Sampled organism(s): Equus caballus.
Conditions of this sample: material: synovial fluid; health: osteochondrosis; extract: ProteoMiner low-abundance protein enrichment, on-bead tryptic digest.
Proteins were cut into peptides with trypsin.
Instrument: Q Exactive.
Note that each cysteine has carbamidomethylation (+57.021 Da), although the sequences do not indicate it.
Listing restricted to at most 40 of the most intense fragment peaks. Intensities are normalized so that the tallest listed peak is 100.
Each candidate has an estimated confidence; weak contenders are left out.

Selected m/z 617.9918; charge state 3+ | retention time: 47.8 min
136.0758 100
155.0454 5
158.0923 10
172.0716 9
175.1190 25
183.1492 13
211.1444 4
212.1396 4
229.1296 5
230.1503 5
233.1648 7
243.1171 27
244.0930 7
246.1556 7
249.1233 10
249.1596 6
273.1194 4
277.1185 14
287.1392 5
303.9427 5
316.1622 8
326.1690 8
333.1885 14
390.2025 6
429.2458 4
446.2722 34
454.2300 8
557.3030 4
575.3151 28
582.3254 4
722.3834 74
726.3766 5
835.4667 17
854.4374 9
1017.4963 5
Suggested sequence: GNTKPIDQYIFELSAR
Match probability: 99%
Share of listed intensity explained: 89%
Cleavages seen: 11 of 15
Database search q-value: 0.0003
Neutral mass: 1850.954 Da
Order taken from the database: G1-N2, K4-D7
Interpreted peaks:
136.0758 Imm-Y
155.0454 b2-NH3
158.0923 y1-NH3
172.0716 b2
175.1190 y1
183.1492 PI-CO internal
211.1444 PI internal
212.1396 TK-H2O internal
229.1296 y2-NH3
230.1503 TK internal
244.0930 DQ internal
246.1556 y2
249.1233 FE-CO internal
273.1194 b3
277.1185 FE internal
316.1622 y3-NH3
326.1690 PID internal
333.1885 y3
390.2025 IFE internal
429.2458 y4-NH3
446.2722 y4
454.2300 PIDQ internal
557.3030 y5-H2O
575.3151 y5
722.3834 y6
726.3766 b7
835.4667 y7
854.4374 b8
1017.4963 b9